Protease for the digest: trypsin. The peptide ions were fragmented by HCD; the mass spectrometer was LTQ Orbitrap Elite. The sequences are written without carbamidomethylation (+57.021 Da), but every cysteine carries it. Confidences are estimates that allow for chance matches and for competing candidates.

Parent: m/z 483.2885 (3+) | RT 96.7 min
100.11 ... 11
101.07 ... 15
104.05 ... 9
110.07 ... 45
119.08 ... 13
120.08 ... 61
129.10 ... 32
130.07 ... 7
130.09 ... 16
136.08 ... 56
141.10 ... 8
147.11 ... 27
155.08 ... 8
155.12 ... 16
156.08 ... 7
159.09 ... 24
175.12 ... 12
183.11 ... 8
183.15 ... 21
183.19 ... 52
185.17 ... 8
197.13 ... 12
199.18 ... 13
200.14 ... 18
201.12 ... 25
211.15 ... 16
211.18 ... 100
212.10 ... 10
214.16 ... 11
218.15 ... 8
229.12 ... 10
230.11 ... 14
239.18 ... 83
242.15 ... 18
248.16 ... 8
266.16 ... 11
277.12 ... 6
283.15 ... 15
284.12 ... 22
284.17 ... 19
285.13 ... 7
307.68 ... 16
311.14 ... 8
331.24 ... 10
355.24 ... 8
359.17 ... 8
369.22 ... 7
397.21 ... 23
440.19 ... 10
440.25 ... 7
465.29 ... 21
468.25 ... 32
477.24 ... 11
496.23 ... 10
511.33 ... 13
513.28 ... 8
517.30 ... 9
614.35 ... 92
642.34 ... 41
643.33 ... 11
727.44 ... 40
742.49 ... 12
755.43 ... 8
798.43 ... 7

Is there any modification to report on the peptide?
No, nothing to report.

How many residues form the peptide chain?
12 residues in total.

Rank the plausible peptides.
- QLIQPLLPNFHK: very strong, 99%

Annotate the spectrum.
120.08 → imm F
110.07 → imm H
642.34 → y5
129.10 → y1-18
147.11 → y1
465.29 → b4-18
284.17 → y2
242.15 → b2
130.09 → y1-17
101.07 → a1
214.16 → a2
266.16 → y2-18
496.23 → internal PNFH
359.17 → internal PNF
355.24 → b3
755.43 → y6

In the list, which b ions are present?
b2 and b3.

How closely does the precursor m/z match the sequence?
Referenced to the computed m/z of 483.2855, the error is +6.2 ppm.

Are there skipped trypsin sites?
Count: 0.

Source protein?
ATP-dependent (S)-NAD(P)H-hydrate dehydratase (CAALFM_C602030CA, Q59M69), residues 16 to 27.